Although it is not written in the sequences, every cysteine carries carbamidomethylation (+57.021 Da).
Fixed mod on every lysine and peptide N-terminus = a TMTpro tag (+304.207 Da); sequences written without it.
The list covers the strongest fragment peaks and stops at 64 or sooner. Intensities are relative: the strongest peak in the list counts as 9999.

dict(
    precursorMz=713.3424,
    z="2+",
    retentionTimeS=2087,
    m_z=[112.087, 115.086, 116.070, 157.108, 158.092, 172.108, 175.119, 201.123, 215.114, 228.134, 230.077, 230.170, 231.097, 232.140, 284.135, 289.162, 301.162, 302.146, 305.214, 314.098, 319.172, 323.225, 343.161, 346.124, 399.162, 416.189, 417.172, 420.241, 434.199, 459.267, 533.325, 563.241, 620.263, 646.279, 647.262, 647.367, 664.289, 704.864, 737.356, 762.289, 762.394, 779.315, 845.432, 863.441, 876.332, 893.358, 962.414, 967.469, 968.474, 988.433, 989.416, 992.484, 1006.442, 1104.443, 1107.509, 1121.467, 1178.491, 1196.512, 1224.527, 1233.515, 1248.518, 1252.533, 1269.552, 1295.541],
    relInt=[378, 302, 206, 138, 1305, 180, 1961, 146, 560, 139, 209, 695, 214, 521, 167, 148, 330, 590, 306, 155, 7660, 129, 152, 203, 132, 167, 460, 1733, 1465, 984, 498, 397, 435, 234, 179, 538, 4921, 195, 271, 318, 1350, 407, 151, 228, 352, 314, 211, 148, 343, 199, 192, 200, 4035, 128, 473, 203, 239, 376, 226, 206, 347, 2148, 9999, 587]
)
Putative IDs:
  DLNDTEDSGR [99%]
Elemental formula: C50[13C]7H93N15[15N]2O25; Precursor error: -0.1 ppm; Share of listed intensity explained: 63%; From protein: DNA-directed RNA polymerase I subunit RPA1 (Polr1a, O35134); Organism: Mus musculus
Labelled peaks: 319.172 [y(3)], 664.289 [y(6)], 1006.442 [y(9)], 175.119 [y(1)], 420.241 [b(1)], 434.199 [y(4)], 762.394 [b(4)], 158.092 [y(1)-NH3], 302.146 [y(3)-NH3], 215.114 [y(2)-NH3], 647.367 [b(3)], 232.140 [y(2)], 533.325 [b(2)], 1107.509 [b(7)], 417.172 [y(4)-NH3], 779.315 [y(7)], 563.241 [y(5)], 112.087 [Imm-R-NH3], 876.332 [y(8)-NH3], 301.162 [y(3)-H2O], 762.289 [y(7)-NH3], 893.358 [y(8)], 305.214 [cleaved tag], 646.279 [y(6)-H2O], 863.441 [b(5)], 231.097 [internal-TE], 230.077 [internal-ND], 346.124 [internal-DTE], 992.484 [b(6)], 988.433 [y(9)-H2O], 989.416 [y(9)-NH3], 647.262 [y(6)-NH3], 416.189 [y(4)-H2O], 343.161 [internal-LND], 845.432 [b(5)-H2O], 228.134 [internal-LN], 157.108 [y(1)-H2O]

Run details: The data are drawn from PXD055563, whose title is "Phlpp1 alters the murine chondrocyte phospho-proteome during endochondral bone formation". The sample analysed here came from Mus musculus. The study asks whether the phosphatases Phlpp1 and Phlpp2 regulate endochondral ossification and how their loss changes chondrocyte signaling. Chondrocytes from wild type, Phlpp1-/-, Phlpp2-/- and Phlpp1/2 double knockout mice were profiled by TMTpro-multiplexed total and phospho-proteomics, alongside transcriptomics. The sample: material: chondrocytes; extract: total protein (unenriched); fraction: 04. The sample was digested using trypsin. Instrument of acquisition: Orbitrap Fusion Lumos.